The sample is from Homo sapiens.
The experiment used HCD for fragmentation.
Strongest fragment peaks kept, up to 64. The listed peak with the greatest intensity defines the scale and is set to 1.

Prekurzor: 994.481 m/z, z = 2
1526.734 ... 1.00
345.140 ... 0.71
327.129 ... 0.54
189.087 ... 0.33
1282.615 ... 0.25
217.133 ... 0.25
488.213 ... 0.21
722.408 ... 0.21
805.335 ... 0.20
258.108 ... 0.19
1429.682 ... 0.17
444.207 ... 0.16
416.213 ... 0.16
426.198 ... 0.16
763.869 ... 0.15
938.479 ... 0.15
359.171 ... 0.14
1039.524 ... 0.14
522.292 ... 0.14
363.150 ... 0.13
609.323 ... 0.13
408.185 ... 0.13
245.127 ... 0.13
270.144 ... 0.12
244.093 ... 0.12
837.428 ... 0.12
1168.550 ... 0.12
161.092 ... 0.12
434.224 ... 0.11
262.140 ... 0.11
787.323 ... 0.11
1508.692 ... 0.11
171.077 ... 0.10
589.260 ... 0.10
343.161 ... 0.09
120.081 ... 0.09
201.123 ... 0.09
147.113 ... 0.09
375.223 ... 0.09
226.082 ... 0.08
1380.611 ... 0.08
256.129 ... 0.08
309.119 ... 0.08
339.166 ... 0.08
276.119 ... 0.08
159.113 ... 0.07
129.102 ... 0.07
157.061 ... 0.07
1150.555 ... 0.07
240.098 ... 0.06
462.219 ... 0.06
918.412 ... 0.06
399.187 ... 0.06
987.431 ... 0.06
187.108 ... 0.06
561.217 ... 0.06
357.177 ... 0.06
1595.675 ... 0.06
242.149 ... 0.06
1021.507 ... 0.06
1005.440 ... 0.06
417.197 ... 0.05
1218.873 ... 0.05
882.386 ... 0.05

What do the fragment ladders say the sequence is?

The neutral mass of the precursor (m/z 994.481, 2+) is 1986.947 Da.

y series from the C-terminal end, starting value H2O + H+ (19.018):
y1 147.113: +128.095 = K
y2 262.140: +115.027 = D
y3 375.223: +113.083 = L/I
y4 522.292: +147.069 = F
y5 609.323: +87.031 = S
y6 722.408: +113.085 = L/I
y7 837.428: +115.020 = D
y8 938.479: +101.051 = T
y9 1039.524: +101.045 = T
y11 1282.615: +243.091 = possibly D + Q, or E + N, or G + W (order not shown)
y12 1429.682: +147.067 = F
y13 1526.734: +97.052 = P
Beyond the last y ion, up to the whole peptide (MH+): 461.22 = a gap of unknown composition

Beginning at a proton (1.007), read the b ions from the N-terminus:
b2 189.087: +188.080 = possibly G + M, or S + T (order not shown)
b3 276.119: +87.032 = S
b4 363.150: +87.031 = S
b5 462.219: +99.069 = V

Together the steps give (188.080 Da)SSVPF(243.091 Da)TTDLSFLDK, with each open stretch written as its mass. Mass does not tell L from I, so L stands for either.

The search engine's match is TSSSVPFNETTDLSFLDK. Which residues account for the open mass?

TS accounts for the 188.080 gap (calc. 188.080).
NE accounts for the 243.091 gap (calc. 243.086).
Whole peptide: calculated 1986.942 Da, measured 1986.947.

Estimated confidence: high
Fragment ions: 120.08 is imm(F); 129.10 is y(1)-H2O; 147.11 is y(1); 159.11 is int(SV-CO); 161.09 is a(2); 171.08 is b(2)-H2O; 187.11 is int(SV); 189.09 is b(2); 201.12 is int(LS); 217.13 is int(PF-CO); 226.08 is int(NE-H2O); 244.09 is int(NE); 245.13 is int(PF); 258.11 is b(3)-H2O; 262.14 is y(2); 276.12 is b(3); 345.14 is b(4)-H2O; 359.17 is int(PFN); 363.15 is b(4); 375.22 is y(3); 417.20 is int(TDLS); 434.22 is a(5); 444.21 is b(5)-H2O; 462.22 is b(5); 488.21 is int(PFNE); 522.29 is y(4); 589.26 is int(PFNET); 609.32 is y(5); 722.41 is y(6); 763.87 is y(13)++; 837.43 is y(7); 938.48 is y(8); 1039.52 is y(9); 1150.56 is y(10)-H2O; 1282.62 is y(11); 1429.68 is y(12); 1526.73 is y(13)